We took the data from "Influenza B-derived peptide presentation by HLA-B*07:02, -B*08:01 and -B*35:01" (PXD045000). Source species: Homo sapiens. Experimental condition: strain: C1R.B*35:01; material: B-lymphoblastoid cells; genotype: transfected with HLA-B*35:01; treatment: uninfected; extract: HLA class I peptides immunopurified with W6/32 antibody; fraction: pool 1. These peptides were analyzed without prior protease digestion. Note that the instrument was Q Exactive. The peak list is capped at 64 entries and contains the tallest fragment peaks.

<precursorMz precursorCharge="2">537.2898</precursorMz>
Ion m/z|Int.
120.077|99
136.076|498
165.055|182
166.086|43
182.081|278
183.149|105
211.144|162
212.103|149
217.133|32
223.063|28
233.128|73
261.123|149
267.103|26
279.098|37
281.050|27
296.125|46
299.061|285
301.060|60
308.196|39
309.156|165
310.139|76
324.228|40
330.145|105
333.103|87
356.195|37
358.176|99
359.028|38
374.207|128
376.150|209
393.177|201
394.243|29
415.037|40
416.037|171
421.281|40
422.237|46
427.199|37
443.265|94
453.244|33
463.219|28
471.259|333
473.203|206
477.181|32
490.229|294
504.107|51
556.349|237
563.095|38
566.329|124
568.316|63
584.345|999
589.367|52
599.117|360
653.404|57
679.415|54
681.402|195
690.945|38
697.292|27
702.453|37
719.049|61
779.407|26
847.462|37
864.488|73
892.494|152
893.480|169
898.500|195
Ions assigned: 136.076 (immonium Y), 182.081 (y1), 183.149 (a2), 211.144 (b2), 212.103 (internal PN), 233.128 (internal PY-CO), 261.123 (internal PY), 279.098 (y2-NH3), 296.125 (y2), 308.196 (internal PLP), 309.156 (internal PPN), 356.195 (b3-H2O), 358.176 (internal PYP), 374.207 (b3), 376.150 (y3-NH3), 393.177 (y3), 422.237 (internal LPPN), 443.265 (a4), 471.259 (b4), 473.203 (y4-NH3), 490.229 (y4), 556.349 (a5), 566.329 (b5-H2O), 568.316 (internal PYPLP), 584.345 (b5), 653.404 (a6), 681.402 (b6), 892.494 (b8)
Suggested sequence: IPYPLPPNY
Confidence: 0.95
Mods: none | Precursor mass error: +5.3 ppm | Bond coverage: 7 of 8 | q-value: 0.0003 | Measured neutral mass: 1072.565 Da | Order taken from the database: I1-P2